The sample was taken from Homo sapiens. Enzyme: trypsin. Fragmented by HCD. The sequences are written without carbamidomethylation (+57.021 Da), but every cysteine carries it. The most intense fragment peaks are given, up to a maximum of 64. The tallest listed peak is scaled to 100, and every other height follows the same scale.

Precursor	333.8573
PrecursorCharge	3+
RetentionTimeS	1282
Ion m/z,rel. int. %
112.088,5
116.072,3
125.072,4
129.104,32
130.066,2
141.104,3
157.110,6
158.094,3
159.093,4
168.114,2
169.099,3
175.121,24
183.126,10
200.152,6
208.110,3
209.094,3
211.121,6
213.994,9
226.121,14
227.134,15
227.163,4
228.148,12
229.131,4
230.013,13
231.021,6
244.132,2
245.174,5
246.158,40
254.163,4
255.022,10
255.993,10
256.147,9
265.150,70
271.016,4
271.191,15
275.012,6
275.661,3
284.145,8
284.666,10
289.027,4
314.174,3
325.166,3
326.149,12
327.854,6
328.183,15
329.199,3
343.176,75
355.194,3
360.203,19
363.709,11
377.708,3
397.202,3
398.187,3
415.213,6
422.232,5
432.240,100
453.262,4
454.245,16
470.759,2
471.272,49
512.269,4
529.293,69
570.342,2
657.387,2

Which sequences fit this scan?
RADKPWAR (confident)

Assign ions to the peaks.
mz,ion
112.088,Imm-R-17
157.110,y1-18
158.094,y1-17
159.093,Imm-W
175.121,y1
200.152,a2
208.110,y3-17^2
211.121,b2-17
227.134,b4-18^2
228.148,b2
229.131,y2-17
244.132,DK internal
246.158,y2
256.147,PW-28 internal
265.150,y4^2
275.661,b5-18^2
284.145,PW internal
284.666,b5^2
325.166,b3-18
326.149,b3-17
327.854,p-18^3
328.183,p-17^3
329.199,y5^2
343.176,b3
377.708,b6^2
415.213,y3-17
422.232,y7^2
432.240,y3
453.262,b4-18
454.245,b4-17
471.272,b4
512.269,y4-17
529.293,y4
657.387,y5

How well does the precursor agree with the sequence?
Error in ppm: +9.1 (calculated m/z 333.8543).

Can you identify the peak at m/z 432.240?
The annotation at m/z 432.240 is y3, which stands for the last 3 residues (WAR), charge 1+.